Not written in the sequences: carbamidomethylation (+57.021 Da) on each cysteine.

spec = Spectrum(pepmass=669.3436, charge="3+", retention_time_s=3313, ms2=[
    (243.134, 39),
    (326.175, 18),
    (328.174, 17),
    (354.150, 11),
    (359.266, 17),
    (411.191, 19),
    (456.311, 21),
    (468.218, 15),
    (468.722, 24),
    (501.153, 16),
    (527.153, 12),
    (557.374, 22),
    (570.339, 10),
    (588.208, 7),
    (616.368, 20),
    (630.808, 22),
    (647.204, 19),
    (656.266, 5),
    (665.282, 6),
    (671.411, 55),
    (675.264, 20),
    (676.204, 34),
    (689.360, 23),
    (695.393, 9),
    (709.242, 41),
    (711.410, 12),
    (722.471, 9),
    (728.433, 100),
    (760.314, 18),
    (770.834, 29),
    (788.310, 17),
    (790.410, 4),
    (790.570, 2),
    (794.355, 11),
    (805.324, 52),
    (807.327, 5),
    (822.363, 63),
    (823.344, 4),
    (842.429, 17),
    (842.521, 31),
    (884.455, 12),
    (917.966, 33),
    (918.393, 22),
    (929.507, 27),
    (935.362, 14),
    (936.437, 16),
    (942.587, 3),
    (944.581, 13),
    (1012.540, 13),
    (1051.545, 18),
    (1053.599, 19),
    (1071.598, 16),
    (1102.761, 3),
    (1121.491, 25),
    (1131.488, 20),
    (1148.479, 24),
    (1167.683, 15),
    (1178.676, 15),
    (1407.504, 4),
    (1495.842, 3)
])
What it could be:
  MDFSNNILETIGNTPLVK (90%)
Molecular formula: C88H144N22O29S | Precursor mass error: -5.0 ppm | Intensity explained: 32% | Cleavages seen: 6 of 17 | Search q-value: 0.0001 | Precursor neutral mass: 2005.009 Da
Ion assignments: y_3+ at 359.266, y_4+ at 456.311, y_5+ at 557.374, y_6+ at 671.411, y_7-NH3+ at 711.410, y_7+ at 728.433, b_7-NH3+ at 805.324, b_8-NH3+ at 918.393, y_10-H2O+ at 1053.599, y_10+ at 1071.598, b_10-NH3+ at 1148.479, y_11-NH3+ at 1167.683

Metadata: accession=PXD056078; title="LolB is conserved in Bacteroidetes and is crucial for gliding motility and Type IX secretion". The sample was prepared from Flavobacterium johnsoniae. Peptides were produced with trypsin as the protease. MS/MS acquired on timsTOF Pro.